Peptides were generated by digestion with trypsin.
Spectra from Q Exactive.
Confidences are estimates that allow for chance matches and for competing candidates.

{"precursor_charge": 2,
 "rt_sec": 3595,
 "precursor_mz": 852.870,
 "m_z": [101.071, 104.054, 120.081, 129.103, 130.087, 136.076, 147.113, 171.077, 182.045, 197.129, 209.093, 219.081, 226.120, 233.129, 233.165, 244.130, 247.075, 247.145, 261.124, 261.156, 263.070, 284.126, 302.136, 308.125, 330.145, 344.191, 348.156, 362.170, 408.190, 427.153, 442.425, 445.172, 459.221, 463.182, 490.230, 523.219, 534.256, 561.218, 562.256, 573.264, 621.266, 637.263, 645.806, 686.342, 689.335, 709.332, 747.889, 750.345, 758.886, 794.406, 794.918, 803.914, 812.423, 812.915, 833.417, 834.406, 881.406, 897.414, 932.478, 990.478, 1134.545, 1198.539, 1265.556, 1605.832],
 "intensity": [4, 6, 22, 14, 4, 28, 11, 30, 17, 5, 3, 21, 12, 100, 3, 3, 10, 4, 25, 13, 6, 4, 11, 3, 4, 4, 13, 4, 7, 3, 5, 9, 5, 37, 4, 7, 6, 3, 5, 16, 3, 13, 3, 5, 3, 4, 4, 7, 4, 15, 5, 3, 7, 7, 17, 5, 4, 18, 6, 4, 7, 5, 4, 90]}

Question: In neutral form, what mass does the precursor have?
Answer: Neutral mass: 1703.725 Da; formula: (m/z − 1.00728) × 2.

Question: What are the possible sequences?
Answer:
  DMPYSDVFINDM(ox)NK, confident

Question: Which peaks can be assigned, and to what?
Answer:
  104.054 imm. M
  120.081 imm. F
  129.103 y(1)-18
  130.087 y(1)-17
  136.076 imm. Y
  147.113 y(1)
  219.081 a(2)
  244.130 y(2)-17
  247.075 b(2)
  261.156 y(2)
  284.126 int(SDV-18)
  302.136 int(SDV)
  330.145 int(PYS-18)
  344.191 y(3)-64
  348.156 int(PYS)
  362.170 int(DVF)
  408.190 y(3)
  459.221 y(4)-64
  463.182 int(PYSD)
  490.230 y(8)-17(2+)
  523.219 y(4)
  573.264 y(5)-64
  637.263 y(5)
  750.345 y(6)
  833.417 y(7)-64
  897.414 y(7)
  1134.545 y(10)-64
  1198.539 y(10)

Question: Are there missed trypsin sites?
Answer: It has none.